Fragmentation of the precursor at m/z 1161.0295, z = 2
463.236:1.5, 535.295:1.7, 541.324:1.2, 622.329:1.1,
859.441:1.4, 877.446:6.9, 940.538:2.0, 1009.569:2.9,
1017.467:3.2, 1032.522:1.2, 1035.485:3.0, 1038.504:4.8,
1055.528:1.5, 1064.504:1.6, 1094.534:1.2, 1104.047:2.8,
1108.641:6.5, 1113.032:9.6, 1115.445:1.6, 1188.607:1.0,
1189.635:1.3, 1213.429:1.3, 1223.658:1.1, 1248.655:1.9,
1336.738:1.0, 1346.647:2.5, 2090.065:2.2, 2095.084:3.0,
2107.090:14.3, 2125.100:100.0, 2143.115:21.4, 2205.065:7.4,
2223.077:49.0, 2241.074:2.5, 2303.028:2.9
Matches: {"S[+79.9663]R[+6.0201]SGSS[+79.9663]QELDVK[+4.0251]PSASPQER[+6.0201]": "very low", "SR[+6.0201]SGS[+79.9663]S[+79.9663]QELDVK[+4.0251]PSASPQER[+6.0201]": "very low", "SR[+6.0201]S[+79.9663]GSS[+79.9663]QELDVK[+4.0251]PSASPQER[+6.0201]": "very low"}
Ions assigned under the best match: 535.30 (y4), 622.33 (y5), 877.45 (y8), 1009.57 (y9), 1108.64 (y10), 1223.66 (y11), 1336.74 (y12), 1213.43 (b10), 859.44 (y8-H2O), 463.24 (b5-H3PO4), 1115.45 (b10-H3PO4), 1346.65 (b12-H3PO4)

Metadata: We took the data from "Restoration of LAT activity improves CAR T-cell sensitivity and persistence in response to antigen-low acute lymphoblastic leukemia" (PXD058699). The specimen is from Homo sapiens. The protease here was trypsin. Acquisition instrument: Q Exactive HF-X. Charge deconvolution was applied to those fragments whose charge was readable.